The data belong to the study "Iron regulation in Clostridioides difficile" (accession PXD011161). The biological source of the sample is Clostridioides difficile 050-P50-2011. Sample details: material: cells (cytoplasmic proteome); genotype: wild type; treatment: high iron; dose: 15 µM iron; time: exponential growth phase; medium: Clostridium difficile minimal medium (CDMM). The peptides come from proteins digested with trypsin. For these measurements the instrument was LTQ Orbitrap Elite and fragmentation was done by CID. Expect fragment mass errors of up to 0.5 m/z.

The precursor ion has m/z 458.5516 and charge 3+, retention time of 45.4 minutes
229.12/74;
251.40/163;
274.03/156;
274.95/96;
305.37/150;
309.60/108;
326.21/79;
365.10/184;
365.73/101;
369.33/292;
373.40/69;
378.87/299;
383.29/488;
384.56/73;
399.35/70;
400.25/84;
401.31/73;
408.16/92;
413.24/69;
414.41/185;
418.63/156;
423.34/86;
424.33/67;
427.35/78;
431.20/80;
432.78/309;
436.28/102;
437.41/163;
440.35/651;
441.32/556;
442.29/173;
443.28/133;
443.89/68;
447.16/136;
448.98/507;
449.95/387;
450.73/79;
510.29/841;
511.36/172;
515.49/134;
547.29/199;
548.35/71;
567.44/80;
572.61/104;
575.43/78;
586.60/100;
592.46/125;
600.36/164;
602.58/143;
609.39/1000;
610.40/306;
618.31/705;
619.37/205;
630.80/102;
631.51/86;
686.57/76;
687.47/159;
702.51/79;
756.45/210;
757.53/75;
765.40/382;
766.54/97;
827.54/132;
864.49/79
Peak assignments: 510.29 -> y4 | 609.39 -> y5 | 305.37 -> y5²⁺ | 756.45 -> y6 | 378.87 -> y6²⁺ | 827.54 -> y7 | 414.41 -> y7²⁺ | 602.58 -> y11²⁺ | 630.80 -> y12²⁺ | 400.25 -> b5 | 547.29 -> b6 | 618.31 -> b7 | 309.60 -> b7²⁺ | 765.40 -> b8 | 383.29 -> b8²⁺ | 864.49 -> b9 | 432.78 -> b9²⁺ | 511.36 -> y4 iso1 | 548.35 -> b6 iso1 | 610.40 -> y5 iso1 | 619.37 -> b7 iso1 | 757.53 -> y6 iso1 | 766.54 -> b8 iso1
Best match: IGDGGM(+15.99)AFVYEAK
Estimated confidence: secure
Chemical formula: C61H92N14O20S; Theoretical neutral mass: 1372.6333 Da; Mass error: -0.2 ppm; Intensity explained: 51%; Cleavages seen: 7 of 12; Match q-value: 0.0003; Observed mass: 1372.633 Da